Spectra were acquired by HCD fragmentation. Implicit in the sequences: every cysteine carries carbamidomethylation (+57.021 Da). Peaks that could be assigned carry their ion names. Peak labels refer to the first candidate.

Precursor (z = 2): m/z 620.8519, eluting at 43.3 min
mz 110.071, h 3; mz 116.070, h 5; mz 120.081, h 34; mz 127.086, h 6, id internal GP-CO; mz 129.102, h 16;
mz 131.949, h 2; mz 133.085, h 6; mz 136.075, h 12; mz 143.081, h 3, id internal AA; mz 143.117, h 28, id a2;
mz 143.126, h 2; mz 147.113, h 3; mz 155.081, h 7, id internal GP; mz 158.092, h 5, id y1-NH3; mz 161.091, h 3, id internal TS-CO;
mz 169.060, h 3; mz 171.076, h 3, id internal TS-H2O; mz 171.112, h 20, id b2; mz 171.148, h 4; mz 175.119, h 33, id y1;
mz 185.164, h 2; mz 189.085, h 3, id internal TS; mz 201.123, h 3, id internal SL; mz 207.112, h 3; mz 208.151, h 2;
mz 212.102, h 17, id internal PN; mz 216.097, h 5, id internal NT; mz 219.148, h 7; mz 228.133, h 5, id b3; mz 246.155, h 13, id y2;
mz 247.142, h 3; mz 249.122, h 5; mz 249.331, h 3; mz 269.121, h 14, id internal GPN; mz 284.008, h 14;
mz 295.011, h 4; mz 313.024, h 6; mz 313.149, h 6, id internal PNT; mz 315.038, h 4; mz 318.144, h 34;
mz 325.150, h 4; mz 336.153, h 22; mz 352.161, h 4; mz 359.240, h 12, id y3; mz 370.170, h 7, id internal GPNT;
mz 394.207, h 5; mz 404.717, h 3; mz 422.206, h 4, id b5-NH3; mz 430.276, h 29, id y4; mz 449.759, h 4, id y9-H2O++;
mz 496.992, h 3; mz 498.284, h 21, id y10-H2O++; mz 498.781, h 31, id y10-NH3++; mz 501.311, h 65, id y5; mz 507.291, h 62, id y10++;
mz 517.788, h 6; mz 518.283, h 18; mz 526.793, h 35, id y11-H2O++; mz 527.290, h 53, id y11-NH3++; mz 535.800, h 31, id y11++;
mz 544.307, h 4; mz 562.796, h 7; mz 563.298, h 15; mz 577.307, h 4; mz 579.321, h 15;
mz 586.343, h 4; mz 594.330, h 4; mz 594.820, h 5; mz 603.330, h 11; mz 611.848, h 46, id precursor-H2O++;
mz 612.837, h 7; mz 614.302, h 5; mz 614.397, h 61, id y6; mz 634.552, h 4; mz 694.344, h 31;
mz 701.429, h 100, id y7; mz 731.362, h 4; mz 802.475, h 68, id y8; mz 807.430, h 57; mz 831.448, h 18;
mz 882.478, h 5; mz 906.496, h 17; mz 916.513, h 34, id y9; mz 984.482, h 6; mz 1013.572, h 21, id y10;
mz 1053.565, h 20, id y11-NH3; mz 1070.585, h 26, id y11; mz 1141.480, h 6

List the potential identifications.
1) GLGPNTSLAALAR (99%)

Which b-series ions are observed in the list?
b2 and b3.

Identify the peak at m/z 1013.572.
For m/z 1013.572, the assignment is y10: the last 10 residues (PNTSLAALAR), charge 1+.

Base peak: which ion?
The ion observed at m/z 701.429 is y7. It represents the last 7 residues (SLAALAR), charge 1+.